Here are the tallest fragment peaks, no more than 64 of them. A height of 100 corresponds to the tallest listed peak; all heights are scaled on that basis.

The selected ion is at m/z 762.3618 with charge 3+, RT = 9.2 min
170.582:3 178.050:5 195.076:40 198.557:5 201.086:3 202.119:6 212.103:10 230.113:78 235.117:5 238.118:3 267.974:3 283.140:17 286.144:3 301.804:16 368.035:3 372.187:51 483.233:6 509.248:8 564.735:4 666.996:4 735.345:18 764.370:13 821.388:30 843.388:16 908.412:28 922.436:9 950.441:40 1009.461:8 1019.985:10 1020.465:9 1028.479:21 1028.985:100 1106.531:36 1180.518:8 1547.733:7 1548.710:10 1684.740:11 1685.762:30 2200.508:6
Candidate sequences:
1. TQPNDRPQNQPTSGPSAHPGQA [probable]
Modified residues: none; Monoisotopic mass: 2284.0581 Da; Intensity explained: 48%; Backbone bonds with an ion: 8 of 21
Annotated peaks: 230.113 b2, 372.187 y4, 1106.531 y12, 821.388 y9, 908.412 y10, 1028.479 y20(2+), 283.140 int PGQ, 764.370 y8, 212.103 b2-18, 1019.985 y20-17(2+), 1009.461 y11, 509.248 y5, 202.119 a2, 483.233 int PNDR, 235.117 int HP, 201.086 y2-17

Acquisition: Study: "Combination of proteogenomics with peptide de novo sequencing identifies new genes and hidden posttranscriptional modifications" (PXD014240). The sample under study is from Sordaria macrospora. Sample conditions: strain: R19027 (wild type); genotype: wild type; genome: PRJNA391581; material: mycelium; time: 7 days; medium: BMM liquid medium; method: trypsin digestion, pH 8. Protease: trypsin.